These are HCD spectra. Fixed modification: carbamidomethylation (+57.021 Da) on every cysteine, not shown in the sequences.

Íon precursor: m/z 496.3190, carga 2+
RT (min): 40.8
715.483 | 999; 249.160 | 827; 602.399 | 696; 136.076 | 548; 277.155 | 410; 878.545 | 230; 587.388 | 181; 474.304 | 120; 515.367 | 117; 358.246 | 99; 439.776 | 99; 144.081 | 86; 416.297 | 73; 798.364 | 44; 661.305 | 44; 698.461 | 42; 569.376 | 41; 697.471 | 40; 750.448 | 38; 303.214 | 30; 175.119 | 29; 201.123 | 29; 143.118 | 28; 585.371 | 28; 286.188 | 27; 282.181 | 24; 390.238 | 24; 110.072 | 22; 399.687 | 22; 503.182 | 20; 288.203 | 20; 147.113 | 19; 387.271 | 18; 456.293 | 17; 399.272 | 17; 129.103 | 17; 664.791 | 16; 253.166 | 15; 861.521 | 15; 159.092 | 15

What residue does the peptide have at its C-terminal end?
Lysine [K].

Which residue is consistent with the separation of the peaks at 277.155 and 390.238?
They sit 113.083 apart, and that matches leucine or isoleucine (L/I) (residue mass 113.084).

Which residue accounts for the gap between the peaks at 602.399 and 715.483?
The interval measures 113.084 and matches leucine or isoleucine (L/I), residue mass 113.084.

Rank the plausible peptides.
LYLSVIRK, 0.99

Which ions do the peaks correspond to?
129.103 is y1-H2O, 136.076 is Y immonium, 147.113 is y1, 201.123 is internal-LS, 249.160 is a2, 277.155 is b2, 286.188 is y2-NH3, 303.214 is y2, 358.246 is y6++, 390.238 is b3, 399.272 is y3-NH3, 416.297 is y3, 439.776 is y7++, 456.293 is internal-SVIR, 515.367 is y4, 585.371 is y5-NH3, 602.399 is y5, 697.471 is y6-H2O, 698.461 is y6-NH3, 715.483 is y6, 861.521 is y7-NH3, 878.545 is y7